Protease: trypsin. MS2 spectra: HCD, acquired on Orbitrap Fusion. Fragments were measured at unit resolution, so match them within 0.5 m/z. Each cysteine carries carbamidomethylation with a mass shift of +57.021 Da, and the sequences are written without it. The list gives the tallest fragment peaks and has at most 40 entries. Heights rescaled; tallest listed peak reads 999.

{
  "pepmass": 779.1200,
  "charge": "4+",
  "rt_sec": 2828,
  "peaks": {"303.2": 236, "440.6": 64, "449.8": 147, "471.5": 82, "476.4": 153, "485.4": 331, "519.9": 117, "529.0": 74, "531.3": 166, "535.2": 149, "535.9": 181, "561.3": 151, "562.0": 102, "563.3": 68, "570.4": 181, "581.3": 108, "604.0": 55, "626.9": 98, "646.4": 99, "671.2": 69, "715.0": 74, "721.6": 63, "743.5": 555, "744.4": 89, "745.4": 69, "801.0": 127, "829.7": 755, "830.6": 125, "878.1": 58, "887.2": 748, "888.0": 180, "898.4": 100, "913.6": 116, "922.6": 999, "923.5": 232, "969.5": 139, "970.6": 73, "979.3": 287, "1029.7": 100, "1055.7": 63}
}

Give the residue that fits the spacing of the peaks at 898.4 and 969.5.
The peaks are 71.1 apart, matching alanine (A) with residue mass 71.0.

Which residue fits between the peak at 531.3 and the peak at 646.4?
The two peaks differ by 115.1; this matches aspartate (D), residue mass 115.0.

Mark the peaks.
303.2 y3 | 531.3 y5 | 646.4 y6 | 715.0 y13^2+ | 743.5 y14^2+ | 801.0 y15^2+ | 829.7 y16^2+ | 922.6 y18^2+ | 979.3 y19^2+ | 1029.7 y20^2+ | 581.3 b6 | 898.4 b9 | 449.8 b9^2+ | 969.5 b10 | 485.4 b10^2+ | 913.6 y18-H2O^2+ | 563.3 b6-H2O | 887.2 y17^2+ or b19^2+ | 970.6 b10 iso1

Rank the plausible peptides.
EVHGGTPYGASTLADGDGSRQPSQVDLDGAR 0.99

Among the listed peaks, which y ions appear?
y3, y5, y6, y13, y14, y15, y16, y18, y19 and y20.